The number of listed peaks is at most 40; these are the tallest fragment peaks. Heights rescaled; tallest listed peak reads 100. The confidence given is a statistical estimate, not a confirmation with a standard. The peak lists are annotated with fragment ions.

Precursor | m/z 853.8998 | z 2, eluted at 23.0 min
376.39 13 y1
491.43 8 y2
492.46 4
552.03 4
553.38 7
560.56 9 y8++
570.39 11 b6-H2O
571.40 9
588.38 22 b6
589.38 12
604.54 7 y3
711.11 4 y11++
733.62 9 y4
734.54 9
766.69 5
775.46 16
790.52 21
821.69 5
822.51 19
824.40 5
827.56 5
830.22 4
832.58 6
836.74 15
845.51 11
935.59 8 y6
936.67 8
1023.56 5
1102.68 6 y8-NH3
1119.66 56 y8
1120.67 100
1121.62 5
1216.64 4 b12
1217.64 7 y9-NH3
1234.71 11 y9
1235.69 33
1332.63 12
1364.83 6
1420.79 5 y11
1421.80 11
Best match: TGQGEDPSSDELDK[+229.1629], very high
PTMs: a TMT 6/10/11-plex tag on K14 | Matched intensity: 35% | Protein's organism: Mus musculus | Neutral mass: 1705.785 Da

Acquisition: The sample derives from Mus musculus. Experimental condition: strain: Diversity Outbred; material: heart; mixed in run: 10 mice of ages 6, 12 and 18 months, both sexes. The digesting enzyme was trypsin. Mass spectrometer: Orbitrap Fusion. Fragmentation method: CID. The fragment scans are low resolution (about ±0.5 m/z).